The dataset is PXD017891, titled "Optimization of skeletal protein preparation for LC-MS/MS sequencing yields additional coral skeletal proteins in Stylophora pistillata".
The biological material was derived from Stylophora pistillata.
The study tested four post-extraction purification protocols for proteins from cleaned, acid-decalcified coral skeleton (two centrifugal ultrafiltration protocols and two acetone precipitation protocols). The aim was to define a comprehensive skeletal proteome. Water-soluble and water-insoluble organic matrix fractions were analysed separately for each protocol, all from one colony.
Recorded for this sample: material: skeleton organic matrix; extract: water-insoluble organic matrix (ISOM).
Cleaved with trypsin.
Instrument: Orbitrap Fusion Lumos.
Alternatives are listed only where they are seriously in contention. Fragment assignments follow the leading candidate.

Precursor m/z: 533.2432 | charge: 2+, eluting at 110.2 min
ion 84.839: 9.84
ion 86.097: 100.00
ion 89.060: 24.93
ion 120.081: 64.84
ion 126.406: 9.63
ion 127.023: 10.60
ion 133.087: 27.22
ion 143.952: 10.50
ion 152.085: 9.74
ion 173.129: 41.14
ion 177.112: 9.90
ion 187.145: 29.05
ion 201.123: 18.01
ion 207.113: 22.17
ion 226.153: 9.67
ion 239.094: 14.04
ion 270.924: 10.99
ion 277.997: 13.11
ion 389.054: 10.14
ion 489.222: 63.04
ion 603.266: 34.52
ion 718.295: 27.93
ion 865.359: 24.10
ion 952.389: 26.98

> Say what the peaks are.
{"489.222": "y4", "603.266": "y5 +N", "718.295": "y6 +D", "865.359": "y7 +F", "952.389": "y8 +S", "201.123": "b2 +IS", "173.129": "a2", "86.097": "immonium L/I", "120.081": "immonium F"}

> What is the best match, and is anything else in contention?
ISFDNPC[Carbamidomethyl]GR, confident

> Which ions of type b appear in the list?
b2.

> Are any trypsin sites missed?
No missed cleavages.